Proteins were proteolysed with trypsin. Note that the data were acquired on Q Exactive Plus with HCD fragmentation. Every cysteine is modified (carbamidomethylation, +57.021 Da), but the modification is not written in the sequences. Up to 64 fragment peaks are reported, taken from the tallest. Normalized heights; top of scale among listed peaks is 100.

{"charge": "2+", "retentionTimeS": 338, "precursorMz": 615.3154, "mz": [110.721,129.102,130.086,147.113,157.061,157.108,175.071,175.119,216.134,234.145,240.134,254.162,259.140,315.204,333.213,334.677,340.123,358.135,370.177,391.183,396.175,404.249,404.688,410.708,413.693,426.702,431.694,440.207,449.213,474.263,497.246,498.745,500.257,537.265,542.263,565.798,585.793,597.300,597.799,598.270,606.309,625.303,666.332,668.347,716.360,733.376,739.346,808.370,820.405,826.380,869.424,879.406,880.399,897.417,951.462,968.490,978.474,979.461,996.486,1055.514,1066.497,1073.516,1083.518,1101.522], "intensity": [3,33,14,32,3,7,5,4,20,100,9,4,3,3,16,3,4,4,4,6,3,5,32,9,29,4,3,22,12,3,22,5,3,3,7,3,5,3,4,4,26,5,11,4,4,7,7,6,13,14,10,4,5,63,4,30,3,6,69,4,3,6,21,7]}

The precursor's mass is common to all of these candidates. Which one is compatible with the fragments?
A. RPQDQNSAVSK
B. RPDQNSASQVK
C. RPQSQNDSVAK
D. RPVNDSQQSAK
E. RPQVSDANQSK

Select A (RPQDQNSAVSK).

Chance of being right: 0.99
Assignments:
147.113 y1
234.145 y2
333.213 y3
404.249 y4
1073.516 y10
537.265 y10^2+
254.162 b2
497.246 b4
625.303 b5
739.346 b6
370.177 b6^2+
826.380 b7
413.693 b7^2+
897.417 b8
449.213 b8^2+
996.486 b9
498.745 b9^2+
1083.518 b10
542.263 b10^2+
129.102 y1-18
130.086 y1-17
216.134 y2-18
315.204 y3-18
716.360 y7-17
1055.514 y10-18
808.370 b7-18
404.688 b7-18^2+
879.406 b8-18
440.207 b8-18^2+
978.474 b9-18
979.461 b9-17
1066.497 b10-17
869.424 a8
968.490 a9
606.309 precursor-18^2+
358.135 int. DQN